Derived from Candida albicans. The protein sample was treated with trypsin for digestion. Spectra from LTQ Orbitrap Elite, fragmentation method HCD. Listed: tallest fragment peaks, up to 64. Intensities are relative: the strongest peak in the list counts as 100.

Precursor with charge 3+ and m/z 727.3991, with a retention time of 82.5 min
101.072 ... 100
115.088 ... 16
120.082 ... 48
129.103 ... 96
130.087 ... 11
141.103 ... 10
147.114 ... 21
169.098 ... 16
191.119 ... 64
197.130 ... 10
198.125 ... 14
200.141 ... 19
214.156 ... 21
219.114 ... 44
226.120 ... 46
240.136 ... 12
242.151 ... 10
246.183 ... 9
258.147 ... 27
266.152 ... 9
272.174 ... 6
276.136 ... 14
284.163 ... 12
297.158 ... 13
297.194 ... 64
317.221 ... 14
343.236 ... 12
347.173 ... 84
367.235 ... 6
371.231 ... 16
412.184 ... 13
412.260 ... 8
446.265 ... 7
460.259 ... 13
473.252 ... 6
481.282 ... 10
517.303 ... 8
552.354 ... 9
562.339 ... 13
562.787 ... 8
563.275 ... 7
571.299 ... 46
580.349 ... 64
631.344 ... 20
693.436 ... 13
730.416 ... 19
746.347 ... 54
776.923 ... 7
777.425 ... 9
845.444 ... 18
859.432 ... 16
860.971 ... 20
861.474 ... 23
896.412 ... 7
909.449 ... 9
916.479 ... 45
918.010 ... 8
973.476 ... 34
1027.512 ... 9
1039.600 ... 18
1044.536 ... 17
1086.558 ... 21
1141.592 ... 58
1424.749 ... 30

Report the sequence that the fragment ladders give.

Precursor m/z 727.3991, charge 3+, neutral mass 2179.175 Da.

y-ion series, C-terminus onward, starting at 19.018 (water plus a proton):
y1 147.114: +128.096 = K
y2 246.183: +99.069 = V
y3 317.221: +71.038 = A
y4 446.265: +129.044 = E
y5 517.303: +71.038 = A
y6 631.344: +114.041 = N
y7 730.416: +99.072 = V
y8 845.444: +115.028 = D
y9 916.479: +71.035 = A
y10 1044.536: +128.057 = Q
y11 1141.592: +97.056 = P
y? 1424.749: +283.157 = a gap, not read here
Spacing between the final y ion and MH+: 755.43 = a gap, not read here

b series, reading in from the N-terminus, initial value a proton (1.007):
b2 219.114: +218.107 = maybe A + F; order not shown
b3 347.173: +128.059 = Q
b4 460.259: +113.086 = L/I
b? 1039.600: +579.341 = a gap, not read here

The complement of y 1424.749 lies 296.18 from b 460.259: a gap, not read here

These steps get as far as {218.107}QL{296.18}{283.157}PQADVNAEAVK, leaving the gaps open. Read L as L or I.

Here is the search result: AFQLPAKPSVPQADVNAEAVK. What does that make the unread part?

218.107: AF, 218.106 by calculation
296.18: PAK, 296.185 by calculation
283.157: PSV, 283.153 by calculation
The peptide's calculated mass is 2179.164 Da.

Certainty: firm
Peak identities: imm(Q) = 101.072, imm(F) = 120.082, y1-H2O = 129.103, y1-NH3 = 130.087, internal-PA-CO = 141.103, y1 = 147.114, internal-PA = 169.098, a2 = 191.119, internal-VP = 197.130, internal-PQ-CO = 198.125, internal-AK = 200.141, internal-QL-CO = 214.156, b2 = 219.114, internal-PQ = 226.120, internal-QL = 242.151, y2 = 246.183, internal-PSV-H2O = 266.152, internal-FQ = 276.136, internal-PSV = 284.163, internal-PQA = 297.158, internal-PAK = 297.194, y3 = 317.221, b3 = 347.173, internal-PQAD = 412.184, internal-KPSV = 412.260, y4 = 446.265, b4 = 460.259, internal-PAKPS = 481.282, y5 = 517.303, y11-NH3²⁺ = 562.787, y11²⁺ = 571.299, internal-PAKPSV = 580.349, y6 = 631.344, y7 = 730.416, y15²⁺ = 776.923, y15²⁺ M+1 = 777.425, y8 = 845.444, y17²⁺ = 860.971, y17²⁺ M+1 = 861.474, y9 = 916.479, y10-NH3 = 1027.512, b10 = 1039.600, y10 = 1044.536, y11 = 1141.592, y14 = 1424.749